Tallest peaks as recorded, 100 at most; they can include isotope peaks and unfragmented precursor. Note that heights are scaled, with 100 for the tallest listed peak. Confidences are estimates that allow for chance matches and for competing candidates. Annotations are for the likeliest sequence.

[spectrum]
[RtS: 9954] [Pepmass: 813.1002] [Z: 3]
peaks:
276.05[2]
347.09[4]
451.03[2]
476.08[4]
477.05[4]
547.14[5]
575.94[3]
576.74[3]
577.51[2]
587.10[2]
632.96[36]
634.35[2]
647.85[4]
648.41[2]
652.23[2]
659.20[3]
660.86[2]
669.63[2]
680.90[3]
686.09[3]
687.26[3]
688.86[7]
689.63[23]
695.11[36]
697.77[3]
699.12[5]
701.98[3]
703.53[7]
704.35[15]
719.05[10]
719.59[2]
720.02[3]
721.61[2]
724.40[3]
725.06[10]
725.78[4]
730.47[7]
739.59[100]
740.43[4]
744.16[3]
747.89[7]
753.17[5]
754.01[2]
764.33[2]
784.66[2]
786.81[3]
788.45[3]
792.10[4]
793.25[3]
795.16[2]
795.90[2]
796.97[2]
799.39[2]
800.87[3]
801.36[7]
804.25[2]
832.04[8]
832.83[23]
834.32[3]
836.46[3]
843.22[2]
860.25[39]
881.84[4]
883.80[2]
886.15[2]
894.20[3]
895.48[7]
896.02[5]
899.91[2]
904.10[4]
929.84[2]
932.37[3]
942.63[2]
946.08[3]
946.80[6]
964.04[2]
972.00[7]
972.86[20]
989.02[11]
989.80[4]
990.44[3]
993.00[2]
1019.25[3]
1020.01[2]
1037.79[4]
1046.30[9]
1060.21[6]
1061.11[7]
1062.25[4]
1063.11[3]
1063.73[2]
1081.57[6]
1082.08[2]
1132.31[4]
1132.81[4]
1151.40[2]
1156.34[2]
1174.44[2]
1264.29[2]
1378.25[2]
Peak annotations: 276.05 is y2 +TR, 347.09 is y3 +A, 476.08 is y4 +E, 547.14 is y5 +A, 719.05 is y7 +AT, 932.37 is y9 +NV, 989.02 is y10 +G, 1060.21 is y11 +A, 795.16 is b4, 1151.40 is b7 +ELN, 1264.29 is b8 +I, 632.96 is b8²⁺, 689.63 is b9²⁺ +I, 725.06 is b10²⁺ +A, 860.25 is b13²⁺ +GNV, 1046.30 is b17²⁺, 972.86 is b16-H2O²⁺ or b16-NH3²⁺
Possible sequences:
1. [TMTpro]-ETYPELNIIAGNVATAEATR, 90%
Modifications: a TMTpro tag on the N-terminus
Molecular formula: C100[13C]7H174N26[15N]2O36
Precursor error: -1.4 ppm
Matched intensity: 30%
Bond coverage: 11 of 19
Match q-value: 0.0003
Observed mass: 2436.279 Da
Order taken from the database: E1-P4, E5-N7, N12-V13, A14-T15, T19-R20

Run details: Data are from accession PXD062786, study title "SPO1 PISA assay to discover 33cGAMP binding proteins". The sample was sourced from Bacillus phage SPO1. Sample conditions: material: phage-infected cell lysate; extract: soluble protein after heat treatment (PISA); multiplexed conditions: buffer control, 3′3′-cGAMP 200 µM, 3′3′-cGG 200 µM; heat gradient 48–58 °C. Proteins were subjected to digestion with trypsin. Measured on Orbitrap Eclipse (CID). Fragment m/z values are accurate only to about 0.5.